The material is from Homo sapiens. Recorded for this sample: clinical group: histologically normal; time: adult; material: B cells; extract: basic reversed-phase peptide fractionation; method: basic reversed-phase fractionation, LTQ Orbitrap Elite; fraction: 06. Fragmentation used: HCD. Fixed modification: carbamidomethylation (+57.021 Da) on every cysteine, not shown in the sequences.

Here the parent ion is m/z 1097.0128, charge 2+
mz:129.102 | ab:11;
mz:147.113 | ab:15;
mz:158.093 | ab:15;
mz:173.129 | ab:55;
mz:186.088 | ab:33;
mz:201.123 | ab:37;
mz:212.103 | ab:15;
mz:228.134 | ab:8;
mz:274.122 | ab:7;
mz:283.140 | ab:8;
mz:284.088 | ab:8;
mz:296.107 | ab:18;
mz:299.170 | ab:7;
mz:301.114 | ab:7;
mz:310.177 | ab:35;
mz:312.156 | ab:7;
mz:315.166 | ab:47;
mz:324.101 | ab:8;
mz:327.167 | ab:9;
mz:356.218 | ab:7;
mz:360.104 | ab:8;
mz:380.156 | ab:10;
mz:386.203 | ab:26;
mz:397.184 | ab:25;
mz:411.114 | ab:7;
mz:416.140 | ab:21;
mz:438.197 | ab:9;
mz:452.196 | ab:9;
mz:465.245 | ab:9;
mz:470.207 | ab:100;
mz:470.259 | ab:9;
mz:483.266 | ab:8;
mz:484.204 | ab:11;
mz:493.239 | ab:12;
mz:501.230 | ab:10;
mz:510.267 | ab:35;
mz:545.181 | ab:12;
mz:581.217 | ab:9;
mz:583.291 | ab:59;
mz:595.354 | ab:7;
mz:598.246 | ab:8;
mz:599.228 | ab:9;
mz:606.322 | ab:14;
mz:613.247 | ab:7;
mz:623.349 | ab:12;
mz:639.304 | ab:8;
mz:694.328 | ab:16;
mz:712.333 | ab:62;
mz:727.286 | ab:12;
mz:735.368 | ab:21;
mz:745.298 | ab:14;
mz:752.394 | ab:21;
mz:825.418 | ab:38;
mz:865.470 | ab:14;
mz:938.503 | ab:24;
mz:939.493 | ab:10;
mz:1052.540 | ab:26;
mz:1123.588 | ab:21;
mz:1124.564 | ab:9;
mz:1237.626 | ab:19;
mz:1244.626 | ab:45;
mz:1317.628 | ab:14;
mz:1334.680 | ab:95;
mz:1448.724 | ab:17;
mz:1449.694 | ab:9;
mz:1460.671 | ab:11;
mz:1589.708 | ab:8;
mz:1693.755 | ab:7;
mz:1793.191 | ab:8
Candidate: SLNADDENPNANLLEICYK
Certainty: high, 99%
Formula: C92H145N25O35S; Precursor mass error: +2.5 ppm; Explained intensity: 77%
Matched peaks: y3+ at 470.207; y11+ at 1334.680; y5+ at 712.333; y4+ at 583.291; a2+ at 173.129; b3+ at 315.166; y6+ at 825.418; b2+ at 201.123; internal-PNANL at 510.267; y2+ at 310.177; internal-NA at 186.088; y8+ at 1052.540; b4+ at 386.203; internal-NPNA at 397.184; y7+ at 938.503; y9+ at 1123.588; internal-NADD at 416.140; y10+ at 1237.626; internal-CY-CO at 296.107; y12+ at 1448.724; y5-H2O+ at 694.328; internal-NA-CO at 158.093; internal-NP at 212.103; y1+ at 147.113; b7+ at 745.298; internal-PNANLL at 623.349; b7-H2O+ at 727.286; y1-H2O+ at 129.102; b5-NH3+ at 484.204; b5+ at 501.230; internal-NLLE at 470.259; b6-NH3+ at 599.228; y3-H2O+ at 452.196; internal-DDE at 360.104; internal-PNA at 283.140; b6-H2O+ at 598.246; internal-CY at 324.101; internal-LN at 228.134; internal-LLE at 356.218; internal-IC at 274.122; internal-NAD at 301.114; internal-LNA at 299.170